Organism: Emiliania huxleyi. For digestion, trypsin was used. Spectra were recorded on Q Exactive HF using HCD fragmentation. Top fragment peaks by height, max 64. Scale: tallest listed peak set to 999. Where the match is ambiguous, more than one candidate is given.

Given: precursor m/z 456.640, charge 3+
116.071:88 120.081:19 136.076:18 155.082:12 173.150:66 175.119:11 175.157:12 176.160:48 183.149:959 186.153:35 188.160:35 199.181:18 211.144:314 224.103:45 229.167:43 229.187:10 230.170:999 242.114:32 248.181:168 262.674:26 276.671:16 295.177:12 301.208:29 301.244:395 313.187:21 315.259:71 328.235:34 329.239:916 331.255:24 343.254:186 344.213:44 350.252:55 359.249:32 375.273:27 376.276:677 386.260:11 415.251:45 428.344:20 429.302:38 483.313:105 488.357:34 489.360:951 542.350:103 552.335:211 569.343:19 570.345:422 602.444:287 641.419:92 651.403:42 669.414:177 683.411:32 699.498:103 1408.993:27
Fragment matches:
m/z 230.170: cleaved tag
m/z 183.149: int(PL-CO)
m/z 489.360: y2
m/z 329.239: b1
m/z 376.276: y1
m/z 570.345: b4
m/z 301.244: a1
m/z 211.144: int(PL)
m/z 602.444: y3
m/z 552.335: b4-H2O
m/z 669.414: b5
m/z 483.313: b3
m/z 542.350: a4
m/z 699.498: y4
m/z 641.419: a5
m/z 350.252: y4 2+
m/z 224.103: int(PGS-H2O)
m/z 651.403: b5-H2O
m/z 242.114: int(PGS)
m/z 359.249: y1-NH3
m/z 155.082: int(PG)
Assignment: (+229.16)-VPGSVPLLK(+229.16) (0.99)
Molecular formula: C59[13C]8H116N12[15N]2O15 | Protein's organism: Emiliania huxleyi | Observed mass: 1366.898 Da